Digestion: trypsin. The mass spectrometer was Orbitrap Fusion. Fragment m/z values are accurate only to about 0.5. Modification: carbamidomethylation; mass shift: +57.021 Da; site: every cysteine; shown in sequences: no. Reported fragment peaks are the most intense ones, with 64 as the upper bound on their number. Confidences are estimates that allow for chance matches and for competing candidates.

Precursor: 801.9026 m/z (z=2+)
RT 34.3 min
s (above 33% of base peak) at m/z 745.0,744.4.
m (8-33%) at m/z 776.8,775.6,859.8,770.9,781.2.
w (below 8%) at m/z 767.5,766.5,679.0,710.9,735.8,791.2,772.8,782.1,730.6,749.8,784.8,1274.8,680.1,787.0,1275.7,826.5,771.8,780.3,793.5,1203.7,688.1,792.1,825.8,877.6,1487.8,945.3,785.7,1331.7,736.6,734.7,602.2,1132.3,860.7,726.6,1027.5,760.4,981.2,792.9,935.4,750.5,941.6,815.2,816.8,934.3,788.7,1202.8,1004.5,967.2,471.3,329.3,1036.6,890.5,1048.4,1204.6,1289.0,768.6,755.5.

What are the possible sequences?
- MEALMESLVQAAGRP (prob. 0.99)

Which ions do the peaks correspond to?
329.3 [y3 +GRP]; 471.3 [y5 +AA]; 1027.5 [y10]; 1004.5 [b9]; 1203.7 [b11 +QA]; 1274.8 [b12 +A]; 1331.7 [b13 +G]; 1487.8 [b14 +R]; 744.4 [b14++]; 792.9 [precursor-H2O++]; 1204.6 [b11 isotope]; 1275.7 [b12 isotope]